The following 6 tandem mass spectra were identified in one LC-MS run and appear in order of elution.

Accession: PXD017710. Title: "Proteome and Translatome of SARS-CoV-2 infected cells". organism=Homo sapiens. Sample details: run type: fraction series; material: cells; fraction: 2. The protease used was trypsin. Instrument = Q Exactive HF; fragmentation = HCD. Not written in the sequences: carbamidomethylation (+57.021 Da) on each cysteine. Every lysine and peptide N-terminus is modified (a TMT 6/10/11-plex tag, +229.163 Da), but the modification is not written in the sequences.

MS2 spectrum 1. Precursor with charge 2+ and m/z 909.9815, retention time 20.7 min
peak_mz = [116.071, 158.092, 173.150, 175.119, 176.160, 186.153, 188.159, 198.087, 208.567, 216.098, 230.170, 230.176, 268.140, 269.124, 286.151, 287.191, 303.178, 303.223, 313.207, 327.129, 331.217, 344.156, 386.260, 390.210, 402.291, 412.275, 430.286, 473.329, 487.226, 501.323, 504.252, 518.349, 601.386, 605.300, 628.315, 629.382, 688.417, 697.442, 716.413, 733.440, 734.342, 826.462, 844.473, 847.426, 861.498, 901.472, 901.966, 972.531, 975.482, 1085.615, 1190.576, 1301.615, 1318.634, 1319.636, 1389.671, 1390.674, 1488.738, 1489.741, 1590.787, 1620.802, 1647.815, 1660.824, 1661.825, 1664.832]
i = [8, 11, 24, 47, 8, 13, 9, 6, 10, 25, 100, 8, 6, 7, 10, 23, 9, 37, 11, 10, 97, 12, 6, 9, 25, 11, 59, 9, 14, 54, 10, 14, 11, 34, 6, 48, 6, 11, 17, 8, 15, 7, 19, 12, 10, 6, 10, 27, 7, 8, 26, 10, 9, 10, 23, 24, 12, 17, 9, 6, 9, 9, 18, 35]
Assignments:
175.119 y1
303.178 y2
390.210 y3
504.252 y4
605.300 y5
734.342 y6
847.426 y7
975.482 y8
1190.576 y10
1318.634 y11
1389.671 y12
1488.738 y13
331.217 b1
430.286 b2
501.323 b3
629.382 b4
716.413 b5
844.473 b6
972.531 b7
1085.615 b8
158.092 y1-NH3
286.151 y2-NH3
487.226 y4-NH3
1301.615 y11-NH3
412.275 b2-H2O
826.462 b6-H2O
303.223 a1
402.291 a2
473.329 a3
601.386 a4
688.417 a5
901.472 prec-NH3²⁺
198.087 QS-H2O internal
216.098 QS internal
344.156 QSQ internal
230.170 whole tag
1319.636 y11 isotope
1390.674 y12 isotope
1489.741 y13 isotope
Top hit: TVAQSQQLETNSQR
Reliability: very strong
Elemental formula: C71[13C]4H128N23[15N]O28
Monoisotopic mass: 1817.9434 Da
Bonds covered: 13 of 13
Species: Homo sapiens
Measured neutral mass: 1817.948 Da

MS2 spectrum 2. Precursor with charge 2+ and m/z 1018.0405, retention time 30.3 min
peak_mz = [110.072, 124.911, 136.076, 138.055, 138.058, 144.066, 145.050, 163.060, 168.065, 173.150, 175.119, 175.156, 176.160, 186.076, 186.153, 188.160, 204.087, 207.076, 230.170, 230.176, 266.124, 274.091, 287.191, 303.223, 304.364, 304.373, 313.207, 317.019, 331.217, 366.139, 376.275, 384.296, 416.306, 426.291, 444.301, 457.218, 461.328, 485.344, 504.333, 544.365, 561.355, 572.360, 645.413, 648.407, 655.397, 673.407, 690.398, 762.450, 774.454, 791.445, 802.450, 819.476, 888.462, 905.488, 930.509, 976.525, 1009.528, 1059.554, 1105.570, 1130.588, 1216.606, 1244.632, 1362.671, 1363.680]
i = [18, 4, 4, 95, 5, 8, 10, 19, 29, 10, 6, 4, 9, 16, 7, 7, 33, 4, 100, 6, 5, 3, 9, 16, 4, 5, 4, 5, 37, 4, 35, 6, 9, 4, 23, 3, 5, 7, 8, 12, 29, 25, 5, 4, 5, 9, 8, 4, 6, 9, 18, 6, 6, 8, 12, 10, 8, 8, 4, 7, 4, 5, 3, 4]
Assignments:
376.275 y1
504.333 y2
561.355 y3
690.398 y4
791.445 y5
905.488 y6
976.525 y7
1105.570 y8
1362.671 y10
331.217 b1
444.301 b2
572.360 b3
673.407 b4
802.450 b5
930.509 b6
1059.554 b7
1130.588 b8
1244.632 b9
888.462 y6-NH3
1216.606 y9-NH3
426.291 b2-H2O
655.397 b4-H2O
303.223 a1
416.306 a2
544.365 a3
645.413 a4
774.454 a5
1009.528 prec-NH3²⁺
230.170 whole tag
1363.680 y10 isotope
Top hit: TLQTEQEANTEGQK
Reliability: very strong
Elemental formula: C79[13C]8H145N21[15N]2O32
Monoisotopic mass: 2034.0635 Da
Bonds covered: 13 of 13
Species: Homo sapiens
Measured neutral mass: 2034.066 Da

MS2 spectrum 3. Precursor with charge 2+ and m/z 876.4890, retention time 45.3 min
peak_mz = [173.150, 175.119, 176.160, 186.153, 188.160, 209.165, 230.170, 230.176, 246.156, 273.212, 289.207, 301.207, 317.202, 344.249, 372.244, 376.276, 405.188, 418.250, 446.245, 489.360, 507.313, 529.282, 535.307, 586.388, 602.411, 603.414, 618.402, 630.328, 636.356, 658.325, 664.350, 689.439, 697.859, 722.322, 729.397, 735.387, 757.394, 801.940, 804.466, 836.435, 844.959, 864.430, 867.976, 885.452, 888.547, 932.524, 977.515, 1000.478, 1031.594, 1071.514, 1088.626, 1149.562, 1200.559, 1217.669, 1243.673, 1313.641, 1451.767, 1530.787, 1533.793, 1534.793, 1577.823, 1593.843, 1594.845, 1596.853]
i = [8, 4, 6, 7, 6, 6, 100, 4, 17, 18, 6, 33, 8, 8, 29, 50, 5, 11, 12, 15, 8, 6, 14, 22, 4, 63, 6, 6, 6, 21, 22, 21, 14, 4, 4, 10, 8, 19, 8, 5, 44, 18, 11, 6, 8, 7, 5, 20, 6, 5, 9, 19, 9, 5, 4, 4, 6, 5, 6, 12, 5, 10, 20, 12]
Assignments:
376.276 y1
603.414 y3
888.547 y6
1088.626 y8
1217.669 y9
1451.767 y11
301.207 b1
372.244 b2
535.307 b3
664.350 b4
735.387 b5
864.430 b6
977.515 b7
1149.562 b9
586.388 y3-NH3
273.212 a1
344.249 a2
507.313 a3
636.356 a4
836.435 a6
867.976 prec-NH3²⁺
230.170 whole tag
Top hit: AAYEAELGDARK
Reliability: very strong
Elemental formula: C71[13C]8H128N18[15N]2O24
Monoisotopic mass: 1750.9619 Da
Bonds covered: 9 of 11
Species: Homo sapiens
Measured neutral mass: 1750.963 Da
Probable co-eluting peptide: SEM[+15.9949]EVQDAELK (2+), giving b2 446.245, y2 489.360, y3 618.402, y4 689.439, b4 722.322, y5 804.466, y6 932.524, y7 1031.594

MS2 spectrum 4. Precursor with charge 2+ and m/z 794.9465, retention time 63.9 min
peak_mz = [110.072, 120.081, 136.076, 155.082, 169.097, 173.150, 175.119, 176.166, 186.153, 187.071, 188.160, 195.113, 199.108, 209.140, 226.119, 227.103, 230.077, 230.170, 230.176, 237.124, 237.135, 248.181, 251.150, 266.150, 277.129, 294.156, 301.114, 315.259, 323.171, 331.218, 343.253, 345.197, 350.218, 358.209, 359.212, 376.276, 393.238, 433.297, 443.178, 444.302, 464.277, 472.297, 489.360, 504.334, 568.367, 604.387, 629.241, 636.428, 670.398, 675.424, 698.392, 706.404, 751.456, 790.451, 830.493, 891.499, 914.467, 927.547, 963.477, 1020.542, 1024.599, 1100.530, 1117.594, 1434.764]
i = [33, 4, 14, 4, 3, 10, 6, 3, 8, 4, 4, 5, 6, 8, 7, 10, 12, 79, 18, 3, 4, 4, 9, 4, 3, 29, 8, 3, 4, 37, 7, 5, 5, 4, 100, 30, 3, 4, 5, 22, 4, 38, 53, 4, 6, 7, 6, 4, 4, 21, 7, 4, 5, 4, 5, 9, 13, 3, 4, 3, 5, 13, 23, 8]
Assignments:
376.276 y1
489.360 y2
604.387 y3
675.424 y4
790.451 y5
891.499 y6
1020.542 y7
1117.594 y8
359.212 b1
472.297 b2
698.392 b4
914.467 b6
1100.530 b8
331.218 a1
444.302 a2
670.398 a4
187.071 DA internal
199.108 PE-CO internal
227.103 PE internal
443.178 PETD internal
629.241 PETDAD internal
230.170 whole tag
Top hit: ELPETDADLK
Reliability: very strong
Elemental formula: C64[13C]8H119N13[15N]2O24
Monoisotopic mass: 1587.8761 Da
Bonds covered: 9 of 9
Measured neutral mass: 1587.878 Da

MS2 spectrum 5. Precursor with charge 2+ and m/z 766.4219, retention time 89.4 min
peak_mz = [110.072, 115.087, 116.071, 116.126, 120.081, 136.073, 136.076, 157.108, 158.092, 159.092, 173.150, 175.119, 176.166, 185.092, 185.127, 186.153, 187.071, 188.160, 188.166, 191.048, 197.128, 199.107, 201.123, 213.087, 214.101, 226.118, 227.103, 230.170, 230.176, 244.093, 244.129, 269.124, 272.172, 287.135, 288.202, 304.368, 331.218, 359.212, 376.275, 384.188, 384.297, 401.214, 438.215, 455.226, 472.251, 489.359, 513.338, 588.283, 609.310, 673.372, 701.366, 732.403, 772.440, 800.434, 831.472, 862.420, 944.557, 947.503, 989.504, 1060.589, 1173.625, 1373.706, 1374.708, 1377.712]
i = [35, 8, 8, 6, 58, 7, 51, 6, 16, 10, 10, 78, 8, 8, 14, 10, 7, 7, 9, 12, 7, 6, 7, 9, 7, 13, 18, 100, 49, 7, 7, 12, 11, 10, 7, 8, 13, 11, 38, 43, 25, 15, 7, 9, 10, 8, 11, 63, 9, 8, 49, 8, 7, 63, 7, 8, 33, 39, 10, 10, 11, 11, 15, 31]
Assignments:
175.119 y1
401.214 y3
472.251 y4
732.403 y6
831.472 y7
944.557 y8
1173.625 y10
359.212 b1
588.283 b3
701.366 b4
800.434 b5
947.503 b6
1060.589 b7
157.108 y1-H2O
158.092 y1-NH3
287.135 y2-NH3
384.188 y3-NH3
455.226 y4-NH3
331.218 a1
673.372 a4
772.440 a5
185.127 LA internal
199.107 PE-CO internal
227.103 PE internal
120.081 imm(F)
230.170 whole tag
Top hit: ENDLVFLAPER
Reliability: very strong
Elemental formula: C66[13C]4H111N16[15N]O21
Monoisotopic mass: 1530.8245 Da
Bonds covered: 8 of 10
Species: Homo sapiens
Measured neutral mass: 1530.829 Da

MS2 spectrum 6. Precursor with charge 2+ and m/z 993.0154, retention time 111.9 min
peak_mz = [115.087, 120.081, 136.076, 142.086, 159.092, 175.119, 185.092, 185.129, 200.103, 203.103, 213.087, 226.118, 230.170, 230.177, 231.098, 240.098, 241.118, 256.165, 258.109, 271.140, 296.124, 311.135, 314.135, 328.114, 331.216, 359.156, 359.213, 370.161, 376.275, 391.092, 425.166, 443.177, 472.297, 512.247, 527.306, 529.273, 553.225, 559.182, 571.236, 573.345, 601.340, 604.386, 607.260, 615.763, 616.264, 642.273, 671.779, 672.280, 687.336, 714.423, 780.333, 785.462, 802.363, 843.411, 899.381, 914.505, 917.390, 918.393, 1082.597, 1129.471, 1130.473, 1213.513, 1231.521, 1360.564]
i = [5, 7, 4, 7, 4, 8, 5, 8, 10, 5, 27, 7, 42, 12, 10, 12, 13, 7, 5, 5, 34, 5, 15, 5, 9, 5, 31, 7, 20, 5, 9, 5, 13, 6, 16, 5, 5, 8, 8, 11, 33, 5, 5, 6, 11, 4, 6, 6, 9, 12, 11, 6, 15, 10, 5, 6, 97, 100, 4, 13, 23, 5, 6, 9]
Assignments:
175.119 y1
529.273 y4
843.411 y6
359.213 b1
472.297 b2
601.340 b3
714.423 b4
785.462 b5
914.505 b6
512.247 y4-NH3
331.216 a1
573.345 a3
159.092 imm(W)
230.170 whole tag
Top hit: ELELAELDQWPQER
Reliability: very strong
Elemental formula: C85[13C]4H138N21[15N]O29
Monoisotopic mass: 1984.0105 Da
Bonds covered: 9 of 13
Species: Homo sapiens
Measured neutral mass: 1984.016 Da